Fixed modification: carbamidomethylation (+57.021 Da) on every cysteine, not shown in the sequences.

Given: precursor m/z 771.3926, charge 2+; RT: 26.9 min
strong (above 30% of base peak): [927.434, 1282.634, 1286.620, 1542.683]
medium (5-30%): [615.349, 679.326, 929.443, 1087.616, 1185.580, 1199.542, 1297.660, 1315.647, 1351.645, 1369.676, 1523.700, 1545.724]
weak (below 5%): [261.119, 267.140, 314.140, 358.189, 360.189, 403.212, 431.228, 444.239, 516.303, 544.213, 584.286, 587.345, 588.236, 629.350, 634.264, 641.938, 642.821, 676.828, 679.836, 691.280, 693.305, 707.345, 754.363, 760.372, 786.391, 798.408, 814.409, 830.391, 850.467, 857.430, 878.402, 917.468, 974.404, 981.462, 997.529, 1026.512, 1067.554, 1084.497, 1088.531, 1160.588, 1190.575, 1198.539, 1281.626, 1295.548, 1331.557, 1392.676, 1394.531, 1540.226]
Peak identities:
y5	634.264
y7 +PV	830.391
y8 +P	927.434
y9 +V	1026.512
y11 +PY	1286.620
y12++ +A	679.326
b6	615.349
internal PYV	360.189
internal APYV	431.228
Peptide: ALAPYVPPVENDEK (moderate)
Precursor neutral mass: 1540.771 Da

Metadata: The sample derives from Periconia digitata. The sample: strain: Y3 (CNCM I-4278); material: mycelium. Cleaved with trypsin. Analysis was carried out on timsTOF Pro.